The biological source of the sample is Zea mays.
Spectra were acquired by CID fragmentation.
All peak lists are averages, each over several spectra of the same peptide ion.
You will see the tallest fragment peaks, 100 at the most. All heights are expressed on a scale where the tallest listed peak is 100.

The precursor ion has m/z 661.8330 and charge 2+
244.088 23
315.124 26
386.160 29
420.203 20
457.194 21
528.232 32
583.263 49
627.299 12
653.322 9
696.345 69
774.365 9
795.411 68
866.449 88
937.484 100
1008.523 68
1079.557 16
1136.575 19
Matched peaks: 244.088 = b3; 315.124 = b4; 386.160 = b5; 420.203 = y4; 457.194 = b6; 528.232 = b7; 583.263 = y5; 627.299 = b8; 696.345 = y6; 795.411 = y7; 866.449 = y8; 937.484 = y9; 1008.523 = y10; 1079.557 = y11; 1136.575 = y12
Potential peptides:
1. DAGAAAAVIYSDAK 99%
Mods: none; Calculated mass: 1321.6514 Da; Cleavages seen: 9 of 13; Residues the ladder does not order: D1-A2, S11-K14